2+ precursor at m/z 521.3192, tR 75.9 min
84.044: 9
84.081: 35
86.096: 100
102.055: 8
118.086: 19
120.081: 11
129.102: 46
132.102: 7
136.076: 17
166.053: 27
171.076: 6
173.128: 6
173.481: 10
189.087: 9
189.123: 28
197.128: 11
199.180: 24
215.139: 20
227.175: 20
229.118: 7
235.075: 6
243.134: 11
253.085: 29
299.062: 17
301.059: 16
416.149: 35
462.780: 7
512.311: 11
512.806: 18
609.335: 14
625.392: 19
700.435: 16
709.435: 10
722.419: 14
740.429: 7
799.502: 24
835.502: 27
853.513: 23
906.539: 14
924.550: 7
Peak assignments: 118.086 = y1 +V; 189.123 = y2 +A; 700.435 = y6; 799.502 = y7 +V; 243.134 = b2 +EL; 740.429 = b6; 853.513 = b7 +I; 924.550 = b8 +A; 462.780 = b8^2; 609.335 = b5-H2O; 722.419 = b6-H2O; 835.502 = b7-H2O; 906.539 = b8-H2O; 102.055 = a1; 215.139 = a2; 512.311 = p-H2O^2; 512.806 = p-NH3^2; 199.180 = int(LI-CO); 227.175 = int(LI); 229.118 = int(VE); 84.044 = imm(E-H2O); 86.096 = imm(L/I)
Proposed sequence: ELVERLIAV
Reliability: high
Modified residues: none
Molecular formula: C47H84N12O14
Theoretical neutral mass: 1040.6230 Da
Mass error: +0.8 ppm
Explained intensity: 58%
Bonds covered: 5 of 8
Species: Homo sapiens
Measured neutral mass: 1040.624 Da
Order not shown by the fragments: E1-L2, E4-L6

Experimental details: Source organism: Homo sapiens. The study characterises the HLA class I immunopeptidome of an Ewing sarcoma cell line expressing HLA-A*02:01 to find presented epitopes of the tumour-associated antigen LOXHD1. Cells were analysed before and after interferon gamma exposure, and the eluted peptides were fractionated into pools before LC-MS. Sample conditions: run type: fraction series; strain: SK-N-MC expressing HLA-A*02:01; material: cells; health: Ewing sarcoma; treatment: interferon gamma; dose: 100 IU/mL; time: 24 h; extract: HLA class I peptides (bb7.2 immunoprecipitation); fraction: 6. Sample preparation did not include digestion with a protease. The instrument was Orbitrap Fusion, and the fragmentation method was HCD.